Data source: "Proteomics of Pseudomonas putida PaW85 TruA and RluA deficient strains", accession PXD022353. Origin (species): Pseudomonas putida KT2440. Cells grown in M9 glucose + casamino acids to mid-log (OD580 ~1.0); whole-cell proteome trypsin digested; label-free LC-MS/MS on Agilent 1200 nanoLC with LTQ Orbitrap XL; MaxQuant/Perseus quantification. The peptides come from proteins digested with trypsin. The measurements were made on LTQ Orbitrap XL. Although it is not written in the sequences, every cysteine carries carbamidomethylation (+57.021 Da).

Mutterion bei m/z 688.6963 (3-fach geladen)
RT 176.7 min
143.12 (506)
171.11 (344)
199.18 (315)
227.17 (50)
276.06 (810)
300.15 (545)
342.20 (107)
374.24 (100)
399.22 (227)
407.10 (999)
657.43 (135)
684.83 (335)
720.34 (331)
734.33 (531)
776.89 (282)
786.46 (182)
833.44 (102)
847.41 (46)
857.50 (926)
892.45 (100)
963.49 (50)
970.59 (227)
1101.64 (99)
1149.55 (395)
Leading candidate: GIEVIIAGAGGAAHLPGMCAAK, strong
Mods: only the fixed ones
Precursor mass error: +0.7 ppm
Intensity explained: 48%
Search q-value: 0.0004
Measured neutral mass: 2063.067 Da
Fragment assignments: 143.12 (a2), 171.11 (b2), 199.18 (II-CO internal), 227.17 (II internal), 300.15 (b3), 342.20 (IEV internal), 399.22 (b4), 684.83 (y15++), 720.34 (y16++), 734.33 (y7), 776.89 (y17++), 833.44 (y18++), 847.41 (y8)